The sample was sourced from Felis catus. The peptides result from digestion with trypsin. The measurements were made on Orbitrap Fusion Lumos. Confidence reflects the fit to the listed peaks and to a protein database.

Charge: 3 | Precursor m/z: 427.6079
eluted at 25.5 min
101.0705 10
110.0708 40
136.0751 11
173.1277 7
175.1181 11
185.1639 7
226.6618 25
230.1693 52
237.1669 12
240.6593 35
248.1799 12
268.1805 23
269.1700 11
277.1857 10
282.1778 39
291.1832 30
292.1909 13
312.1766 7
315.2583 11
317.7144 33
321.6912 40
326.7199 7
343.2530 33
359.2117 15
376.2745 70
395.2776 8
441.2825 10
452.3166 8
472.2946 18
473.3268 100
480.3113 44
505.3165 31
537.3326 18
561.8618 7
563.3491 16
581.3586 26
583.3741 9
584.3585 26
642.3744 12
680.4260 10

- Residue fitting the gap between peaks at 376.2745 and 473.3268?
  Subtraction gives 97.0523, which matches the residue mass of proline (P) (97.0528).

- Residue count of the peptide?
  Peptide length = 7 residues.

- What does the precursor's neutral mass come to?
  1279.802 Da. Working: subtract the proton mass 1.00728 from the m/z, then multiply by 3.

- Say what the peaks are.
  473.3268 is y(2), 376.2745 is y(1), 230.1693 is cleaved tag, 537.3326 is b(3)-H2O, 359.2117 is b(1), 237.1669 is y(2)++

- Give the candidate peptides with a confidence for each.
  [+229.1629]-EPVPRPK[+229.1629]
Assignment confidence: confident